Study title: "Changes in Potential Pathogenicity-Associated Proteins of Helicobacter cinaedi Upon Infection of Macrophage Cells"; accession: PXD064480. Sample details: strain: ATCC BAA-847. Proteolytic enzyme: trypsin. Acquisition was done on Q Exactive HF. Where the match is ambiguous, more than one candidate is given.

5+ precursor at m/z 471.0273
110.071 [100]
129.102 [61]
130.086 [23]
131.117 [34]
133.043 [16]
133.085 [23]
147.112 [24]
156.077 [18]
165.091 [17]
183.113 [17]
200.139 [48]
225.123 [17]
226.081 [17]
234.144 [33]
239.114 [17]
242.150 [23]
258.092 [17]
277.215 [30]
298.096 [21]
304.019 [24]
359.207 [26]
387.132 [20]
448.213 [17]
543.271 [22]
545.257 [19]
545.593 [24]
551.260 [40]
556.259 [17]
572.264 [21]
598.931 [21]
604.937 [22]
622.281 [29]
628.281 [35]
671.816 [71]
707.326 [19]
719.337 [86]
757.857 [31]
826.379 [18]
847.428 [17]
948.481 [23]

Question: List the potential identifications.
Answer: IQNLAC(+57.02)HTAPC(+57.02)HTKPC(+57.02)EVSK (very high)

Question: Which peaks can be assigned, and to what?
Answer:
147.112	y1+
234.144	y2+
622.281	y5+
719.337	y6+
847.428	y7+
948.481	y8+
543.271	y9++
671.816	y11++
448.213	y11+++
707.326	y12++
757.857	y13++
826.379	y14++
551.260	y14+++
628.281	y16+++
242.150	b2+
129.102	y1-H2O+
130.086	y1-NH3+
225.123	b2-NH3+
545.257	b10-NH3++
239.114	int HT
258.092	int PC(+57.02)
298.096	int C(+57.02)H
387.132	int PC(+57.02)E
110.071	imm. H
133.043	imm. C(cam)

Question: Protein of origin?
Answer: site-specific DNA-methyltransferase (adenine-specific) (HCBAA847_2191, A0AAI8MQA0), residues 555 to 574.

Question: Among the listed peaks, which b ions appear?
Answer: b2.

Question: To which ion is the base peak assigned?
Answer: m/z 110.071 is imm. H: the immonium ion of histidine.

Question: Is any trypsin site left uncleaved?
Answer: No site was missed.